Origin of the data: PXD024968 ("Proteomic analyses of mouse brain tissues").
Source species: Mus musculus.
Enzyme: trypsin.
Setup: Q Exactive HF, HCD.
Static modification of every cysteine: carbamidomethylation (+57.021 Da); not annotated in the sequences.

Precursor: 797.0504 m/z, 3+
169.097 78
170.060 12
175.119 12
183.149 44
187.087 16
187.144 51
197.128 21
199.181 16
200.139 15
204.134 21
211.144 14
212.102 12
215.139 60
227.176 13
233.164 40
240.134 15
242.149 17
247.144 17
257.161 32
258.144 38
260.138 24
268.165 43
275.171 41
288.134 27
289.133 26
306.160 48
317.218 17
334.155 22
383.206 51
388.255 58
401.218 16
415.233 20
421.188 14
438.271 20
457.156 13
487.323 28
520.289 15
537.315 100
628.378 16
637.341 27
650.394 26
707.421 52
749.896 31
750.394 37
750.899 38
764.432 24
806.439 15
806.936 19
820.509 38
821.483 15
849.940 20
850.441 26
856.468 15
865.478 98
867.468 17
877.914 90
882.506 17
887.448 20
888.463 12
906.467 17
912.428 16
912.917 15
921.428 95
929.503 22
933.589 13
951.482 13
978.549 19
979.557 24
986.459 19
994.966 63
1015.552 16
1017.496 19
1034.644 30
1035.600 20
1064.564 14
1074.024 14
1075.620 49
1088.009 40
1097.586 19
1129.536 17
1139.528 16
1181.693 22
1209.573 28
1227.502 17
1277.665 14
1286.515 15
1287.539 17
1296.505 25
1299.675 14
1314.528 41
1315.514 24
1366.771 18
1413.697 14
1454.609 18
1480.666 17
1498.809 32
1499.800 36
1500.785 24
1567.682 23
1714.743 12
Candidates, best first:
1) LTWFSPEDDGGSPITNYVIQK plus a sodium ion in place of a proton (+21.982 Da), site not determined [0.90]
Taxon: Mus musculus
Precursor neutral mass: 2388.129 Da
Fragment ions: 187.144 = a2, 197.128 = b2-18, 215.139 = b2, 257.161 = y2-18, 258.144 = y2-17, 275.171 = y2, 383.206 = b3-18, 388.255 = y3, 401.218 = b3, 421.188 = int(WFS), 487.323 = y4, 650.394 = y5, 764.432 = y6, 865.478 = y7, 877.914 = y16^2, 912.428 = y17-18^2, 912.917 = y17-17^2, 921.428 = y17^2, 978.549 = y8, 986.459 = y18-17^2, 994.966 = y18^2, 1075.620 = y9, 1088.009 = y19^2, 1129.536 = y20-18^2, 1227.502 = b11, 1296.505 = b12-18, 1314.528 = b12, 1413.697 = y13